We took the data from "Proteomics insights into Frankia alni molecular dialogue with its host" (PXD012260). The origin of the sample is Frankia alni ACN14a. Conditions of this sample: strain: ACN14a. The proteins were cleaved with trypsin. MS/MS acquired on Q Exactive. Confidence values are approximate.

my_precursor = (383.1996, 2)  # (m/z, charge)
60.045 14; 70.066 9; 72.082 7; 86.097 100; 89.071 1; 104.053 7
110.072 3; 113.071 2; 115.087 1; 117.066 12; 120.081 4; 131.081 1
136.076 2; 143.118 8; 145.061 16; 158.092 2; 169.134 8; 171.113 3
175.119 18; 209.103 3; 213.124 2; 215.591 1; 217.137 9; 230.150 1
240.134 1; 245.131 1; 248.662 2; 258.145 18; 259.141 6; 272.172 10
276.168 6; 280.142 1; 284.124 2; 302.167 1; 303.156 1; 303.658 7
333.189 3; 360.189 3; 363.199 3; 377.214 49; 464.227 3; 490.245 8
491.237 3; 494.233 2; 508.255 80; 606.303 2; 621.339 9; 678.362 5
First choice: SGLMTTR, 99%
Modifications: none
Chemical formula: C30H56N10O11S
Precursor mass error: -0.6 ppm
Taxon: Frankia alni
Neutral mass: 764.385 Da
Order taken from the database: none
Assignments: 86.097 imm L/I | 508.255 y4 | 377.214 y3 | 175.119 y1 | 258.145 b3 | 145.061 b2 | 60.045 a1 | 117.066 a2 | 621.339 y5 | 217.137 int. LM-CO | 143.118 int. GL-CO | 490.245 y4-H2O | 104.053 imm M | 276.168 y2 | 259.141 y2-NH3 | 678.362 y6 | 171.113 int. GL | 360.189 y3-NH3 | 158.092 y1-NH3 | 245.131 int. LM | 240.134 b3-H2O | 302.167 y5-H2O++ | 230.150 a3